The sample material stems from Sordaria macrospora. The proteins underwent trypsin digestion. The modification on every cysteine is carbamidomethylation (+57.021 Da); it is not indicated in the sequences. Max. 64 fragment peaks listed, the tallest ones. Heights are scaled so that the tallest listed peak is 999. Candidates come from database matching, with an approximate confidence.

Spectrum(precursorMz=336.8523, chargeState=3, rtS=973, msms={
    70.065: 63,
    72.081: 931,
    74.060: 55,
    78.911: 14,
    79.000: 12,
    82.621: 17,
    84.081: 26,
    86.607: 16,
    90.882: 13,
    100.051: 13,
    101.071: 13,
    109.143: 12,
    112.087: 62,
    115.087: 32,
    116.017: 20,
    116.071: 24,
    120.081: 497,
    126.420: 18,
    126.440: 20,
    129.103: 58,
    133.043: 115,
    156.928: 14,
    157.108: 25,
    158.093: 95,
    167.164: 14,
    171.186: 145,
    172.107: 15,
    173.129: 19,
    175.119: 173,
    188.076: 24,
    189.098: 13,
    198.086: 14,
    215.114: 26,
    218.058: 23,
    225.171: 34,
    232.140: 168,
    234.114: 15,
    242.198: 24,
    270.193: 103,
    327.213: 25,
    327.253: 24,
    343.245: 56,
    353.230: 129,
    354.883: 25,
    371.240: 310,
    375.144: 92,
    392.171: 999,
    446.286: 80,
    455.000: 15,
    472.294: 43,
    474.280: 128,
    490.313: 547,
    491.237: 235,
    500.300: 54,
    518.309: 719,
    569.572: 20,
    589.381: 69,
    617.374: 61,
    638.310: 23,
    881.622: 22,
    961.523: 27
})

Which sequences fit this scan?
RITFVCGR (near certain)

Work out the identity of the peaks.
* 392.171 = y3
* 72.081 = immonium V
* 518.309 = b4
* 490.313 = a4
* 120.081 = immonium F
* 371.240 = b3
* 491.237 = y4
* 175.119 = y1
* 232.140 = y2
* 353.230 = b3-H2O
* 133.043 = immonium C(cam)
* 270.193 = b2
* 158.093 = y1-NH3
* 375.144 = y3-NH3
* 589.381 = a5
* 112.087 = immonium R-NH3
* 617.374 = b5
* 343.245 = a3
* 74.060 = immonium T
* 500.300 = b4-H2O
* 215.114 = y2-NH3
* 157.108 = y1-H2O
* 242.198 = a2
* 188.076 = y3-NH3(2+)
* 218.058 = internal-CG
* 638.310 = y5

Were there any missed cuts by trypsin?
Total missed: 1 (after R1).

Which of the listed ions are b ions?
b2, b3, b4 and b5.

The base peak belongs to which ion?
It is y3 at m/z 392.171: the last 3 residues (CGR), charge 1+.

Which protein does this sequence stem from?
Biotin carboxylase (SMACR_09567, A0A8S8ZG96), residues 1278 to 1285.